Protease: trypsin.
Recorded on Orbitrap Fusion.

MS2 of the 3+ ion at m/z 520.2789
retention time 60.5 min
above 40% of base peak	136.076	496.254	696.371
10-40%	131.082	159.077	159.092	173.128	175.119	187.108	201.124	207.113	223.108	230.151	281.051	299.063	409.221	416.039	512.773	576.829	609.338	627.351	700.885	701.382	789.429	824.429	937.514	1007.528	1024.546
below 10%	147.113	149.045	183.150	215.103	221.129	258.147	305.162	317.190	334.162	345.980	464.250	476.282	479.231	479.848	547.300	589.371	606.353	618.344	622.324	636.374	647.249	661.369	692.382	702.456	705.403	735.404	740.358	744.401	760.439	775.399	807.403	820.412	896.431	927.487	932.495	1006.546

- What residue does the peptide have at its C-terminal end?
  Arginine, R.

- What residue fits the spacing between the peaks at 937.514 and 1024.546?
  Measured gap 87.032 versus residue mass 87.032: a match to serine (S).

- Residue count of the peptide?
  Peptide length = 14 residues.

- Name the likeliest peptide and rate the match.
  ASFTKSLQSISSFR
Confidence: firm

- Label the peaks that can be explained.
  y1 175.119
y3 409.221
y4 496.254
y5 609.338
y6 696.371
y7 824.429
y8 937.514
y9 1024.546
y9++ 512.773
y10++ 576.829
y11++ 627.351
y12++ 700.885
y13++ 744.401
b2 159.077
b6 622.324
b7 735.404
y2-NH3 305.162
y4-NH3 479.231
y7-NH3 807.403
y9-H2O 1006.546
y9-NH3 1007.528
y11-H2O++ 618.344
b9-H2O 932.495
a2 131.082
internal-SL-CO 173.128
internal-SL 201.124
internal-TK 230.151
internal-SFTK 464.250
y12++ 13C 701.382

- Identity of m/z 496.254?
  The annotation at m/z 496.254 is y4, which stands for the last 4 residues (SSFR), charge 1+.

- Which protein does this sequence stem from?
  Collagen alpha-2(VI) chain (A0A480W6C8), residues 124 to 137 (other genes whose proteins hold it: 11).

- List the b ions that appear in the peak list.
  b2, b6 and b7.

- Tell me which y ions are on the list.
  y1, y3, y4, y5, y6, y7, y8, y9, y10, y11, y12 and y13.